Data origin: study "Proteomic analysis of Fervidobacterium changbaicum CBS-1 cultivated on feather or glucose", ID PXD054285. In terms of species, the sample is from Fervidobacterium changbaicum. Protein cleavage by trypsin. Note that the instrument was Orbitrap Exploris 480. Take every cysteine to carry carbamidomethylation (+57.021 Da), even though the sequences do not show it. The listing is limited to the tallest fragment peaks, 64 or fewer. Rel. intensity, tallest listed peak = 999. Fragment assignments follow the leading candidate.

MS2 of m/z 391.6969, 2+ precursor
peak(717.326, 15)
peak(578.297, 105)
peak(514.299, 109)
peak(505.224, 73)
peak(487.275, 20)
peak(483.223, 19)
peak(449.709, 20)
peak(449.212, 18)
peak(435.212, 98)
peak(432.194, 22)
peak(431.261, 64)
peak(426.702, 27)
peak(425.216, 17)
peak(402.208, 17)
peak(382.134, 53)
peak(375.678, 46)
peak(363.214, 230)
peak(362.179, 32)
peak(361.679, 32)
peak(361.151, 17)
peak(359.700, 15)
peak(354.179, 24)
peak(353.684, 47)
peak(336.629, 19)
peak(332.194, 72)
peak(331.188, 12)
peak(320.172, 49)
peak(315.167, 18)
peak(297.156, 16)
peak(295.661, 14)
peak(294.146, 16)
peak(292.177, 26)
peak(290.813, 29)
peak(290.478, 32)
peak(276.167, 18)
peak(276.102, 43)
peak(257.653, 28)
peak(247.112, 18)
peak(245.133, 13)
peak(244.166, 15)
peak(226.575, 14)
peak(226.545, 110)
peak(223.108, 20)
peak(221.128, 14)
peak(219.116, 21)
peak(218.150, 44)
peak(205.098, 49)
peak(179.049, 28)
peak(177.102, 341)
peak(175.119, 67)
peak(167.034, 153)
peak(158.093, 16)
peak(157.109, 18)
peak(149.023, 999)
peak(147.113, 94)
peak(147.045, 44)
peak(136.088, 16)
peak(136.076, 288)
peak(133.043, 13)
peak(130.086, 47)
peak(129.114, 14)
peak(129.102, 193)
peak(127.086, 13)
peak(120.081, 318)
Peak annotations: 120.081 -> immonium F; 129.102 -> y1-H2O; 130.086 -> y1-NH3; 147.113 -> y1; 177.102 -> a2; 205.098 -> b2; 218.150 -> y2; 315.167 -> y3-NH3; 332.194 -> y3; 359.700 -> precursor-CH4SO++; 431.261 -> y4; 432.194 -> int M(ox)VNA; 514.299 -> y5-CH4SO; 578.297 -> y5
Leading candidate: GFM(ox)VNAK, probability 0.85
Theoretical neutral mass: 781.3793 Da; Bonds covered: 5 of 6; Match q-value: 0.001; Protein: Maltose ABC transporter substrate-binding protein (CBS1_02385, A0ABX5QQG3); Protein positions: 284-290; Organism: Fervidobacterium changbaicum; Specificity: one end was not made by the enzyme